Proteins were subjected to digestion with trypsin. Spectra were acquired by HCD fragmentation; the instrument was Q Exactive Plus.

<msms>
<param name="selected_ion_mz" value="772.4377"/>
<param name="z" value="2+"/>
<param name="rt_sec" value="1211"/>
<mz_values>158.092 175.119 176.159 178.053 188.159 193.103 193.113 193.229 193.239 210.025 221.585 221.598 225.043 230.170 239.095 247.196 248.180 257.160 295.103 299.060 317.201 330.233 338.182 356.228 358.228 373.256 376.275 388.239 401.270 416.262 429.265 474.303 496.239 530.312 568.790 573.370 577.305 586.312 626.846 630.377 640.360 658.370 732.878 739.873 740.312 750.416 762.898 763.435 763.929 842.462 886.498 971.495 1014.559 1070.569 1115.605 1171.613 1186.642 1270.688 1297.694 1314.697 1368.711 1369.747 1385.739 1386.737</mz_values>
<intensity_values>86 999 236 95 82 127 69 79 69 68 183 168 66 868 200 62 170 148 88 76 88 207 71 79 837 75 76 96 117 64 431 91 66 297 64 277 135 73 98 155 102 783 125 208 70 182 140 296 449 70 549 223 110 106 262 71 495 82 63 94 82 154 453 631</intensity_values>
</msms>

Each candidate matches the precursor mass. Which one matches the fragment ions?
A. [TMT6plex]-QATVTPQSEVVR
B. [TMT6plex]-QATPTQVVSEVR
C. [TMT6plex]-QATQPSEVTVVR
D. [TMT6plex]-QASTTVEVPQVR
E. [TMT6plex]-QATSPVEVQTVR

C
Ion types: b and y; matched: 11 for A, 9 for B, 18 for C, 7 for D and 9 for E.

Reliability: very strong, 99%
Fragment assignments:
m/z 158.092: y1-NH3
m/z 175.119: y1
m/z 230.170: tag ion
m/z 257.160: y2-NH3
m/z 330.233: a1
m/z 356.228: y3-NH3
m/z 358.228: b1
m/z 373.256: y3
m/z 401.270: a2
m/z 429.265: b2
m/z 474.303: y4
m/z 530.312: b3
m/z 573.370: y5
m/z 630.377: a4
m/z 640.360: b4-H2O
m/z 658.370: b4
m/z 763.435: prec-H2O^2
m/z 763.929: prec-NH3^2
m/z 842.462: b6
m/z 886.498: y8
m/z 971.495: b7
m/z 1014.559: y9
m/z 1070.569: b8
m/z 1115.605: y10
m/z 1171.613: b9
m/z 1186.642: y11
m/z 1270.688: b10
m/z 1369.747: b11